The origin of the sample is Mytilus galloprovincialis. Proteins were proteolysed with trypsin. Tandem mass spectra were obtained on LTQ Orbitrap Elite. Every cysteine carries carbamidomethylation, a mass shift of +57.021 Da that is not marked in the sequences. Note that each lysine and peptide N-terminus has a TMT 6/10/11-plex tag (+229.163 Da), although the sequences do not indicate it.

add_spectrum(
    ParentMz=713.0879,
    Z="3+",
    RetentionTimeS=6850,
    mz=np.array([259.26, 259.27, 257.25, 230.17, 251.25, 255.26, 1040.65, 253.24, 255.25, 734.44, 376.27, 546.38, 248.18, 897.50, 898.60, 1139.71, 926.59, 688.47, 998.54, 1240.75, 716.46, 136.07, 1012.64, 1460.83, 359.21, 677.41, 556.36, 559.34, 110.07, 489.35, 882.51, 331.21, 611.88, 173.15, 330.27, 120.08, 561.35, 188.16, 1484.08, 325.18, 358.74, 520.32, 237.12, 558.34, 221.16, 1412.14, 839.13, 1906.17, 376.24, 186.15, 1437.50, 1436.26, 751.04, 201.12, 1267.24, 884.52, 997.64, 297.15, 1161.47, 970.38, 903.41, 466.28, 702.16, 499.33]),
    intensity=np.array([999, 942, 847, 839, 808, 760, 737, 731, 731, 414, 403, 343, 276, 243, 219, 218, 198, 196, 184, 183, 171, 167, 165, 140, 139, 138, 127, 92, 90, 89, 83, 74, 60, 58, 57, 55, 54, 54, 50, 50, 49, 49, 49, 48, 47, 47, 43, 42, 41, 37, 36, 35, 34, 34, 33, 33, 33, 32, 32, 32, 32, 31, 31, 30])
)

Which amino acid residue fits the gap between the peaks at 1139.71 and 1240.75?
The peaks are 101.04 apart, matching threonine (T) with residue mass 101.05.

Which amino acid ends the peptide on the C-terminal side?
Lysine (K)

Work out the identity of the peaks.
376.27 (y1), 489.35 (y2), 546.38 (y3), 677.41 (y4), 734.44 (y5), 897.50 (y6), 998.54 (y7), 359.21 (b1), 716.46 (b2), 358.74 (b2++), 1040.65 (b5), 1139.71 (b6), 1240.75 (b7), 1460.83 (b9), 561.35 (b6-H2O++), 611.88 (b7-H2O++), 331.21 (a1), 688.47 (a2), 1012.64 (a5), 325.18 (internal PIN), 136.07 (immonium Y), 230.17 (tag ion)

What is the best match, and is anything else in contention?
{"EKPINVTYGMGIK": "99%"}

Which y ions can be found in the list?
y1, y2, y3, y4, y5, y6 and y7.

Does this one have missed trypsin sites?
The peptide contains none.

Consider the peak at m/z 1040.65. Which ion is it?
Peak at m/z 1040.65, assigned b5: the first 5 residues (EKPIN), charge 1+.

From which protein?
DNA-(apurinic or apyrimidinic site) endonuclease (MGAL_10B004825, A0A8B6E5F8), residues 171 to 183 (other genes whose proteins hold it: 1).